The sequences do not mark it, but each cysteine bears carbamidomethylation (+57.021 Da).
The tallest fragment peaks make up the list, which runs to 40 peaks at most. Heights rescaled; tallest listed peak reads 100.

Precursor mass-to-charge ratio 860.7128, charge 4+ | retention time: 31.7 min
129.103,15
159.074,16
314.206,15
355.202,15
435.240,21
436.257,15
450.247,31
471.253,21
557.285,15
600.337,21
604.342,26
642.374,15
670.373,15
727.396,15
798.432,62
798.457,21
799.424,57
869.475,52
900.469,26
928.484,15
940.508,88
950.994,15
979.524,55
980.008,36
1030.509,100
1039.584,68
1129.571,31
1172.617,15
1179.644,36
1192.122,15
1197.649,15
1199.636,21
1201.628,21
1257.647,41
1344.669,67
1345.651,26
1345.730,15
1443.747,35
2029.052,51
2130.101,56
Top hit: KAEEVLGAAAVGTLTAGAATTLVSQVPVDDEATKR
Match confidence: very strong, 99%
Modifications: none
Calculated mass: 3438.8206 Da
Share of listed intensity explained: 73%
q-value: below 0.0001
Stretches of unproven order: K1-V5, A18-L22, P27-D30, E31-R35
Annotation: int(GT) = 159.074, int(TLV) = 314.206, b7-H2O 2+ = 355.202, b9 2+ = 435.240, b5 = 557.285, y5 = 604.342, b6 = 670.373, b7 = 727.396, b8 = 798.432, b9 = 869.475, b10 = 940.508, y18 2+ = 950.994, y19 2+ = 979.524, y9 = 1030.509, b11 = 1039.584, y10 = 1129.571, y23 2+ = 1172.617, b13-H2O = 1179.644, y24-H2O 2+ = 1192.122, b13 = 1197.649, y11 = 1257.647, y12 = 1344.669, y13 = 1443.747, y20 = 2029.052, y21 = 2130.101

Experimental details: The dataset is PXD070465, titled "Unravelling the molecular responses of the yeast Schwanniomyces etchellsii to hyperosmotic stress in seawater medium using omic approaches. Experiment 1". Experimental condition: organism: Schwanniomyces etchellsii; strain: CECT 11406; material: yeast cells. Proteins were subjected to digestion with trypsin. The experiment used TripleTOF 6600+ as its mass spectrometer.